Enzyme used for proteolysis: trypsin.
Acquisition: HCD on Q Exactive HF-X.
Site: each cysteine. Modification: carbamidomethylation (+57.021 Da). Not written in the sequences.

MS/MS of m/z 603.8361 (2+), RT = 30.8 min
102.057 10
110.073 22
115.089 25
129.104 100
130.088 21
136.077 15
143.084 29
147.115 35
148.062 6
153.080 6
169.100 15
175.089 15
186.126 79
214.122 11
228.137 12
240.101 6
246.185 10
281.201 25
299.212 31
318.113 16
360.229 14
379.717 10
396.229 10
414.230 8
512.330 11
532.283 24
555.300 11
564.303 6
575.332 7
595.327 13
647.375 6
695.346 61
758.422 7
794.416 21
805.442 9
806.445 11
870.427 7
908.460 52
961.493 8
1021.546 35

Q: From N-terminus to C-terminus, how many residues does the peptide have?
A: Number of residues: 11.

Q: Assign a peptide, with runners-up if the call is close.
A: GKINVYGDNVK (near certain)

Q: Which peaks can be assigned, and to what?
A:
m/z 129.104: y1-H2O
m/z 130.088: y1-NH3
m/z 136.077: imm Y
m/z 147.115: y1
m/z 169.100: b2-NH3
m/z 186.126: b2
m/z 214.122: int NV
m/z 228.137: int IN
m/z 246.185: y2
m/z 281.201: b3-H2O
m/z 299.212: b3
m/z 360.229: y3
m/z 396.229: b4-NH3
m/z 512.330: b5
m/z 532.283: y5
m/z 595.327: prec-NH3++
m/z 695.346: y6
m/z 794.416: y7
m/z 908.460: y8
m/z 961.493: b9
m/z 1021.546: y9

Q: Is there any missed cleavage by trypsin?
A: The enzyme failed to cut after K2, giving a count of 1.

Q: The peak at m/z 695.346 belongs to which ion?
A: m/z 695.346 is due to y6, that is, the last 6 residues (YGDNVK), charge 1+.